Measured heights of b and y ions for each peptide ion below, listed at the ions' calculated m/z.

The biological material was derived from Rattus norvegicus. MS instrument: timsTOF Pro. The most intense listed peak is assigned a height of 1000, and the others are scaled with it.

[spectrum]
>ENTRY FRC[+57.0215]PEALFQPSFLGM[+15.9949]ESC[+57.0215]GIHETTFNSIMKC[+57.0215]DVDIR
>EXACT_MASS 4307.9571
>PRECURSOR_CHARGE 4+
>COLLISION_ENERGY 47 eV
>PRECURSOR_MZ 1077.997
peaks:
1. 288.203=402 [y2]
2. 437.716=834 [b7²⁺]
3. 464.207=575 [b3]
4. 502.298=362 [y4]
5. 511.250=614 [b8²⁺]
6. 518.749=1000 [y8²⁺]
7. 575.279=394 [b9²⁺]
8. 690.303=370 [b5]
9. 740.856=575 [b12²⁺]
10. 749.363=575 [y12²⁺]
11. 761.340=614 [b6]
12. 777.356=323 [y6]
13. 874.424=559 [b7]
14. 899.426=512 [b15²⁺]
15. 1021.492=339 [b8]
16. 1036.491=157 [y8]
17. 1149.551=614 [b9]
18. 1149.575=213 [y9]
19. 1330.085=315 [y22²⁺]
20. 1358.595=71 [y23²⁺]
21. 1415.137=339 [y24²⁺]

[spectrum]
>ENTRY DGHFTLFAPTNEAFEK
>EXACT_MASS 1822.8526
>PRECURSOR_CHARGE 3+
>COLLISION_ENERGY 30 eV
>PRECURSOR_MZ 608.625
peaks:
1. 423.224=339 [y3]
2. 558.231=365 [b5]
3. 671.315=435 [b6]
4. 774.859=1000 [b14²⁺]
5. 818.383=374 [b7]
6. 838.394=348 [y7]
7. 889.420=443 [b8]
8. 935.447=96 [y8]

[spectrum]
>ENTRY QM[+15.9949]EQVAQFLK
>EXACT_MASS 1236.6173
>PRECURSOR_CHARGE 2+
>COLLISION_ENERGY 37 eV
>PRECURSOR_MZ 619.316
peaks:
1. 260.197=520 [y2]
2. 405.144=480 [b3]
3. 407.265=618 [y3]
4. 533.202=461 [b4]
5. 535.324=598 [y4]
6. 606.361=441 [y5]
7. 632.271=882 [b5]
8. 703.308=559 [b6]
9. 705.429=1000 [y6]
10. 831.367=461 [b7]
11. 833.488=451 [y7]
12. 962.531=382 [y8]
13. 1109.566=412 [y9]

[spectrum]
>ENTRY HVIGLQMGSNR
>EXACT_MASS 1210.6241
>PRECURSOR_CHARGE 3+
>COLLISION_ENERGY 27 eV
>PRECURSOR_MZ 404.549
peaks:
1. 376.194=621 [y3]
2. 407.240=672 [b4]
3. 433.215=1000 [y4]
4. 520.324=388 [b5]
5. 564.256=939 [y5]
6. 648.383=965 [b6]

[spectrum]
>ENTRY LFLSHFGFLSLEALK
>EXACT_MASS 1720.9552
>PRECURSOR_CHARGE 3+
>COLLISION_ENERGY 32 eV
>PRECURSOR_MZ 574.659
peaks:
1. 575.308=821 [b10²⁺]
2. 631.351=1000 [y11²⁺]
3. 660.393=453 [y6]
4. 731.409=840 [y13²⁺]
5. 773.477=377 [y7]
6. 804.943=764 [y14²⁺]
7. 949.493=538 [b8]
8. 977.567=868 [y9]
9. 1124.635=472 [y10]

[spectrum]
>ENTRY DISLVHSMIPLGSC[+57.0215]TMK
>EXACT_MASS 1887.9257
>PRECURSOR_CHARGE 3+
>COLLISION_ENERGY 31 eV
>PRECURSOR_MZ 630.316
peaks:
1. 278.153=176 [y2]
2. 429.234=183 [b4]
3. 442.221=234 [b8²⁺]
4. 447.215=1000 [y8²⁺]
5. 498.763=268 [b9²⁺]
6. 528.303=197 [b5]
7. 539.232=275 [y4]
8. 547.289=247 [b10²⁺]
9. 603.831=122 [b11²⁺]
10. 626.264=173 [y5]
11. 632.342=271 [b12²⁺]
12. 665.362=200 [b6]
13. 681.322=247 [y12²⁺]
14. 683.285=566 [y6]
15. 730.857=264 [y13²⁺]
16. 752.394=332 [b7]
17. 787.399=366 [y14²⁺]
18. 796.369=295 [y7]
19. 830.915=512 [y15²⁺]
20. 883.434=468 [b8]
21. 893.422=624 [y8]
22. 996.518=658 [b9]
23. 1137.547=183 [y10]
24. 1224.578=31 [y11]
25. 1361.637=61 [y12]

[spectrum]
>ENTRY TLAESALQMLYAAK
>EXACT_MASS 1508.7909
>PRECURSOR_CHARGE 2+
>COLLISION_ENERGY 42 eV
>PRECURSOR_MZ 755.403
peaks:
1. 215.139=388 [b2]
2. 286.176=487 [b3]
3. 289.187=221 [y3]
4. 415.219=253 [b4]
5. 452.250=388 [y4]
6. 502.251=122 [b5]
7. 565.334=232 [y5]
8. 573.288=198 [b6]
9. 686.372=143 [b7]
10. 696.375=362 [y6]
11. 814.430=206 [b8]
12. 824.433=1000 [y7]
13. 937.518=471 [y8]
14. 945.471=188 [b9]
15. 1008.555=195 [y9]
16. 1058.555=148 [b10]
17. 1095.587=266 [y10]
18. 1224.629=138 [y11]
19. 1295.666=359 [y12]

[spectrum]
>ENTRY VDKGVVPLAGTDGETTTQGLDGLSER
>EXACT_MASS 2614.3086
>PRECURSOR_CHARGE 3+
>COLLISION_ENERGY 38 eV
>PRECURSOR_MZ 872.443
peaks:
1. 343.198=679 [b3]
2. 391.194=502 [y3]
3. 400.219=502 [b4]
4. 499.287=401 [b5]
5. 504.278=326 [y4]
6. 561.299=428 [y5]
7. 588.796=353 [y11²⁺]
8. 598.356=1000 [b6]
9. 639.320=540 [y12²⁺]
10. 676.326=508 [y6]
11. 695.409=139 [b7]
12. 720.372=364 [b15²⁺]
13. 770.896=487 [b16²⁺]
14. 789.410=519 [y7]
15. 789.866=358 [y15²⁺]
16. 808.493=422 [b8]
17. 821.420=406 [b17²⁺]
18. 840.390=412 [y16²⁺]
19. 846.432=743 [y8]
20. 868.900=562 [y17²⁺]
21. 879.530=310 [b9]
22. 885.449=936 [b18²⁺]
23. 904.419=332 [y18²⁺]
24. 913.960=214 [b19²⁺]
25. 936.551=337 [b10]
26. 970.502=251 [b20²⁺]
27. 974.490=369 [y9]
28. 1009.487=326 [y20²⁺]
29. 1028.016=444 [b21²⁺]
30. 1037.599=283 [b11]
31. 1059.021=476 [y21²⁺]
32. 1075.538=225 [y10]
33. 1113.068=321 [b23²⁺]
34. 1137.066=604 [y23²⁺]
35. 1152.626=107 [b12]
36. 1176.585=412 [y11]
37. 1209.647=53 [b13]
38. 1277.633=177 [y12]
39. 1338.690=332 [b14]
40. 1406.676=385 [y13]
41. 1578.724=118 [y15]

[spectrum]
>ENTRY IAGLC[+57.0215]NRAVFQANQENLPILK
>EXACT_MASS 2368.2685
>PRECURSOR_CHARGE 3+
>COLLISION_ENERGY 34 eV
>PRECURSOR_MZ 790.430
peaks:
1. 242.150=1000 [b3]
2. 470.334=625 [y4]
3. 477.785=322 [y8²⁺]
4. 534.806=723 [y9²⁺]
5. 570.325=330 [y10²⁺]
6. 583.418=455 [y5]
7. 615.824=714 [b11²⁺]
8. 634.354=741 [y11²⁺]
9. 651.343=589 [b12²⁺]
10. 697.461=866 [y6]
11. 707.888=562 [y12²⁺]
12. 708.364=911 [b13²⁺]
13. 772.394=518 [b14²⁺]
14. 785.409=170 [b7]
15. 792.941=616 [y14²⁺]
16. 826.503=196 [y7]
17. 836.915=625 [b15²⁺]
18. 856.446=536 [b8]
19. 870.991=544 [y15²⁺]
20. 893.936=768 [b16²⁺]
21. 950.478=821 [b17²⁺]
22. 955.514=232 [b9]
23. 999.005=607 [b18²⁺]
24. 1008.028=277 [y17²⁺]
25. 1055.547=598 [b19²⁺]
26. 1064.570=286 [y18²⁺]
27. 1068.605=527 [y9]
28. 1093.081=544 [y19²⁺]
29. 1102.583=723 [b10]
30. 1128.599=214 [y20²⁺]
31. 1139.642=384 [y10]
32. 1230.641=402 [b11]
33. 1301.678=428 [b12]
34. 1414.769=80 [y12]
35. 1415.721=205 [b13]

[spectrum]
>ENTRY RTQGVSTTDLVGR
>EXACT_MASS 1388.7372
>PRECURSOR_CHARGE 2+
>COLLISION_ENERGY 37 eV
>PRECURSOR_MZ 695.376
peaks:
1. 444.293=1000 [y4]
2. 542.305=815 [b5]
3. 730.384=704 [b7]
4. 848.447=481 [y8]
5. 946.459=729 [b9]
6. 1059.543=271 [b10]
7. 1158.611=568 [b11]
8. 1215.633=271 [b12]
9. 1233.643=580 [y12]

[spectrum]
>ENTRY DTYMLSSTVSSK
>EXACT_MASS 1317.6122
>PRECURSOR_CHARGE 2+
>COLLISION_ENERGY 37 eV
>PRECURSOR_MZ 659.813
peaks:
1. 217.082=252 [b2]
2. 234.145=141 [y2]
3. 321.177=174 [y3]
4. 380.145=356 [b3]
5. 420.245=137 [y4]
6. 511.186=152 [b4]
7. 521.293=106 [y5]
8. 608.325=380 [y6]
9. 624.270=141 [b5]
10. 695.357=1000 [y7]
11. 711.302=217 [b6]
12. 808.441=985 [y8]
13. 899.382=91 [b8]
14. 939.482=488 [y9]
15. 1102.545=176 [y10]

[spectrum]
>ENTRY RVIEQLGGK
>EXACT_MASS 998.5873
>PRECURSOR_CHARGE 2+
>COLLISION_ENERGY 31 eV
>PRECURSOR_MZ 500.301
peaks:
1. 261.156=688 [y3]
2. 369.261=161 [b3]
3. 498.303=1000 [b4]
4. 502.298=484 [y5]
5. 626.362=479 [b5]
6. 631.341=414 [y6]
7. 739.446=237 [b6]
8. 744.425=382 [y7]
9. 796.468=269 [b7]
10. 853.489=220 [b8]

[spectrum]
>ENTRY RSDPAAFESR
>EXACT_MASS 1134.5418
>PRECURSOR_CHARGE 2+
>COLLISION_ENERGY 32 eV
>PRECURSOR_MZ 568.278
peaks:
1. 262.151=455 [y2]
2. 359.167=1000 [b3]
3. 527.257=345 [b5]
4. 538.262=669 [y4]
5. 598.294=331 [b6]
6. 680.336=462 [y6]
7. 745.363=455 [b7]
8. 777.389=276 [y7]
9. 874.405=310 [b8]
10. 892.416=207 [y8]
11. 961.437=228 [b9]
12. 979.448=338 [y9]

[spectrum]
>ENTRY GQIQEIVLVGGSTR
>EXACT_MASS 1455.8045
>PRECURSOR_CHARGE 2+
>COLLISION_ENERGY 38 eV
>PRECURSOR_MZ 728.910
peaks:
1. 420.220=253 [y4]
2. 477.242=747 [y5]
3. 556.273=521 [b5]
4. 576.310=225 [y6]
5. 669.357=535 [b6]
6. 689.394=416 [y7]
7. 768.425=472 [b7]
8. 788.462=1000 [y8]
9. 881.509=599 [b8]
10. 901.547=437 [y9]
11. 980.578=275 [b9]
12. 1030.589=542 [y10]
13. 1158.648=190 [y11]
14. 1271.732=578 [y12]